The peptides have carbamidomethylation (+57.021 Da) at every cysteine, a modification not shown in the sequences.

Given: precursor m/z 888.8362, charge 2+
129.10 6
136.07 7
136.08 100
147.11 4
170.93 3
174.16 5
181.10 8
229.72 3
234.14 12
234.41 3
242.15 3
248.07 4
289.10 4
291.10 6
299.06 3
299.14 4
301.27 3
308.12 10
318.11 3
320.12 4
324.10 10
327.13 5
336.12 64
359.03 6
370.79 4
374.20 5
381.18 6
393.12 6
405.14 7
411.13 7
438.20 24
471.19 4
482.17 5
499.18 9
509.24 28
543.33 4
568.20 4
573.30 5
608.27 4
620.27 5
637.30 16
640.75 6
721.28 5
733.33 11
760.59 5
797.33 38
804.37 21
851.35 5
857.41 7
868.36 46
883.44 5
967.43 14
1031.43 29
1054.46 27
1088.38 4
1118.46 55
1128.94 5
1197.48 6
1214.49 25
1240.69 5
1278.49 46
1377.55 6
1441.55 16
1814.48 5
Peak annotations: y1 at 147.11, y2 at 234.14, y3 at 381.18, y4 at 438.20, y5 at 509.24, y6 at 637.30, y7 at 797.33, y8 at 868.36, y9 at 1031.43, y10 at 1118.46, y11 at 1278.49, y12 at 1441.55, y12(2+) at 721.28, b3 at 336.12, b4 at 499.18, y1-H2O at 129.10, y4-CH4SO at 374.20, y6-CH4SO at 573.30, y6-NH3 at 620.27, y7-CH4SO at 733.33, y8-CH4SO at 804.37, y9-CH4SO at 967.43, y10-CH4SO at 1054.46, y11-CH4SO at 1214.49, y12-CH4SO at 1377.55, b3-H2O at 318.11, a3 at 308.12, a4 at 471.19, internal CS at 248.07, internal CQ at 289.10, internal YY-CO at 299.14, internal YC at 324.10, internal YY at 327.13, internal YCS-H2O at 393.12, internal YCS at 411.13, internal CSYA at 482.17, Y immonium at 136.08
Rank 1: DGYYCSYACQAGM[Oxidation]SK
Confidence in the match: 99%
Monoisotopic mass: 1775.6589 Da | Precursor error: -0.6 ppm | Share of listed intensity explained: 84% | Cleavages seen: 12 of 14 | Species: Candida parapsilosis | Precursor neutral mass: 1775.658 Da

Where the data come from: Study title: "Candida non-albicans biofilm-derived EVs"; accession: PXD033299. Sample: Lodderomyces parapsilosis CDC317. Digest: trypsin. Tandem mass spectra were obtained on Q Exactive.